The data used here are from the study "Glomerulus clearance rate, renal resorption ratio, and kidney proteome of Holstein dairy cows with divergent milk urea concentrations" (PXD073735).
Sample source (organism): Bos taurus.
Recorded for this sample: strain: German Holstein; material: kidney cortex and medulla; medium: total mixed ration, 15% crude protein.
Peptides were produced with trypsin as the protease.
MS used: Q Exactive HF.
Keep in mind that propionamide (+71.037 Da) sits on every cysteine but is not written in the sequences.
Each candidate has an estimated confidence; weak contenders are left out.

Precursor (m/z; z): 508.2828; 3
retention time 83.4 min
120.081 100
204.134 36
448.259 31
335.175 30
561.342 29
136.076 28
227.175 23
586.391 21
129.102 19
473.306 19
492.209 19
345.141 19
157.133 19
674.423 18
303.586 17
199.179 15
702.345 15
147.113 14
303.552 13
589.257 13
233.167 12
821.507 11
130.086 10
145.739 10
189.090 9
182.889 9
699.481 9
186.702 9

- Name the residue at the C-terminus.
  Residue: lysine (K).

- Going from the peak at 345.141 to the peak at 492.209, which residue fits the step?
  Here the gap is 147.068, a match for phenylalanine (F) with its residue mass of 147.068.

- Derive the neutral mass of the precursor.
  The m/z less the proton mass (1.00728), all multiplied by 3, is 1521.827 Da.

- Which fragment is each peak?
  147.113 is y1 +K, 204.134 is y2 +G, 335.175 is y3 +M, 448.259 is y4 +I, 561.342 is y5 +I, 674.423 is y6 +L, 345.141 is b3 +TDQ, 492.209 is b4 +F, 589.257 is b5 +P, 702.345 is b6 +L, 129.102 is y1-H2O, 130.086 is y1-NH3, 199.179 is int LI-CO, 227.175 is int LI, 120.081 is immonium F

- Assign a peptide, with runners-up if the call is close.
  TDQFPLFLIIMGK - very strong, 99%

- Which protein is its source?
  Fas associated factor 1 (FAF1, A0A3Q1MGZ7), residues 445 to 457.